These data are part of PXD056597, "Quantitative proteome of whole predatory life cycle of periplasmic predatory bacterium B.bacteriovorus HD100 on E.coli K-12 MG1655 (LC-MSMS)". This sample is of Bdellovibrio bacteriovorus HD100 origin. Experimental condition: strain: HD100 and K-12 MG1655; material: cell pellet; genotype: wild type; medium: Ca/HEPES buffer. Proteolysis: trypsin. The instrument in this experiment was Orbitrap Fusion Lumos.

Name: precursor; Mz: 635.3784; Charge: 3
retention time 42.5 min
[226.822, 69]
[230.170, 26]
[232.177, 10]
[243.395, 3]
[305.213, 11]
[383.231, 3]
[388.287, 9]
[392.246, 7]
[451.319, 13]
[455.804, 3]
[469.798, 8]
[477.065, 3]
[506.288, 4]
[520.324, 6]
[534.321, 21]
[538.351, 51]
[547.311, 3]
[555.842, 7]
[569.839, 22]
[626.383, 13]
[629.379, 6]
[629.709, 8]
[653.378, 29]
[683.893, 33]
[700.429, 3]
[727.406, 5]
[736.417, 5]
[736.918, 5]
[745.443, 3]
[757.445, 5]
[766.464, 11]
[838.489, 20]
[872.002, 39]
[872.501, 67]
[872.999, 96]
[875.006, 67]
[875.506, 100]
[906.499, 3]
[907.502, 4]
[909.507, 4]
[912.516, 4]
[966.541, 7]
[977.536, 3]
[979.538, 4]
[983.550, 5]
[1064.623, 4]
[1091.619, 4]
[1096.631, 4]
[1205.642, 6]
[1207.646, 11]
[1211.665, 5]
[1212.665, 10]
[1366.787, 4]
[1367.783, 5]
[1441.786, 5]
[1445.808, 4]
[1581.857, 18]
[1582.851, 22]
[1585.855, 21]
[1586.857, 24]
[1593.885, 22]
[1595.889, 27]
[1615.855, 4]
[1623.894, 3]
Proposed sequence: [TMTpro]-SNK[TMTpro]EAIDSK[TMTpro]
Estimated probability: 0.99
Chemical formula: C64[13C]21H145N15[15N]6O26
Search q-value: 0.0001
Protein: Transcription antitermination protein NusB (nusB, Q6MNX9)
Position in protein: 56-64
Species: Bdellovibrio bacteriovorus
Precursor neutral mass: 1903.113 Da
Order not fixed by the main ion series: none
Fragment matches: 305.213 -> cleaved tag; 392.246 -> b1+; 451.319 -> y1+; 469.798 -> b3++; 506.288 -> b2+; 534.321 -> b4++; 538.351 -> y2+; 569.839 -> b5++; 626.383 -> b6++; 629.379 -> precursor-H2O+++; 629.709 -> precursor-NH3+++; 653.378 -> y3+; 683.893 -> b7++; 727.406 -> b8++; 766.464 -> y4+; 966.541 -> y6+; 1366.787 -> b7+; 1367.783 -> b7+ isotope